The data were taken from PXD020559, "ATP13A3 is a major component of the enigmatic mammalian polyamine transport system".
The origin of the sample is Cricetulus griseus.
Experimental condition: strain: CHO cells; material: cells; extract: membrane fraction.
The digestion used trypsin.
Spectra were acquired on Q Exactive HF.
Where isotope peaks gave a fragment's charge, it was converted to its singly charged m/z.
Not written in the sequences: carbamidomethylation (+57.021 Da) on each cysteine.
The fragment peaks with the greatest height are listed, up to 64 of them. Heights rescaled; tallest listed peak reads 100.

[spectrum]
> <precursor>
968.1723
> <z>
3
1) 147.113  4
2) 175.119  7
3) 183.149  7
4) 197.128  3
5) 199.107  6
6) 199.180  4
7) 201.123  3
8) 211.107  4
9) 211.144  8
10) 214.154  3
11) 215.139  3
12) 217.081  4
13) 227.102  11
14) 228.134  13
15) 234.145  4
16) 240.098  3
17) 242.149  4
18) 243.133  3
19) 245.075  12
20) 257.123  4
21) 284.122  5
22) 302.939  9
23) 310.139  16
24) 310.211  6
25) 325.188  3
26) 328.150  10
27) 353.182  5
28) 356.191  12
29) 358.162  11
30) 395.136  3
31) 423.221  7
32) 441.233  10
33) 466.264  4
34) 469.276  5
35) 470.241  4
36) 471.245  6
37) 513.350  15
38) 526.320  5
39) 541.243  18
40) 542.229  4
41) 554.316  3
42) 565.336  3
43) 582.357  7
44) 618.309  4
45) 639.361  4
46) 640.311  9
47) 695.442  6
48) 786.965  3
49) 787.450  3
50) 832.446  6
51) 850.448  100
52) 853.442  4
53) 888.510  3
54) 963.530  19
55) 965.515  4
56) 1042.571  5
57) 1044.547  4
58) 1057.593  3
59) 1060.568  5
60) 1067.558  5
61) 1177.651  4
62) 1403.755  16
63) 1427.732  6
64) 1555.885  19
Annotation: 850.448: y7+ | 963.530: y8+ | 541.243: y4+ | 310.139: internal-TEP-H2O | 1403.755: y12+ | 228.134: b2+ | 356.191: b3+ | 245.075: internal-DE | 358.162: internal-IDE | 227.102: internal-EP | 328.150: internal-TEP | 441.233: internal-PETL | 640.311: y5+ | 211.144: internal-IP | 183.149: internal-IP-CO | 582.357: b5+ | 310.211: internal-PLV | 471.245: internal-LIDE | 695.442: b6+ | 199.107: internal-EP-CO | 469.276: b4+ | 242.149: internal-QI | 470.241: internal-PLVC | 257.123: internal-QQ | 234.145: y2+ | 147.113: y1+ | 211.107: b2-NH3+ | 1177.651: y10+ | 217.081: internal-DE-CO | 215.139: internal-TL | 554.316: internal-PETLI | 395.136: internal-CFS | 197.128: internal-TL-H2O | 214.154: internal-QI-CO | 565.336: b5-NH3+
Interpretation: VQQILIDEAGMATEPETLIPLVCFSK - 99%
PTMs: only the fixed ones
Precursor error: +2.9 ppm
Share of listed intensity explained: 70%
Cleavages seen: 13 of 25
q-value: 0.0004
Precursor neutral mass: 2901.495 Da